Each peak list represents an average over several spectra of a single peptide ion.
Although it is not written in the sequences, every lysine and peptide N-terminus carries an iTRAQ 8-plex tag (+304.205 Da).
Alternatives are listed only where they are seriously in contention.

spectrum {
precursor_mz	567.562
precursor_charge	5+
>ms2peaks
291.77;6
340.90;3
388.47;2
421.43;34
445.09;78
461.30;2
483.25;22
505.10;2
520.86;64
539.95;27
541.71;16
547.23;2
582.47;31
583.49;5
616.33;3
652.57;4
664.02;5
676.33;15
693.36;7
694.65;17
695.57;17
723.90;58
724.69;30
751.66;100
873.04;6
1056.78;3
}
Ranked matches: {"KVAILGAAGGIGQPLALLMK": 0.90}
Mods: only the fixed ones
Molecular formula: C109[13C]21H229N32[15N]3O31S
Monoisotopic mass: 2832.7755 Da
Matched intensity: 40%
Cleavages seen: 4 of 19
Interpreted peaks:
- y2^2, 291.77
- y2, 582.47
- y2 13C, 583.49
- y10^2, 694.65
- b10^2, 723.90
- y12^2, 751.66
- b13^2, 873.04

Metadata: Origin (species): Arabidopsis thaliana. For these spectra the fragmentation method was CID. Fragments were measured at unit resolution, so match them within 0.5 m/z.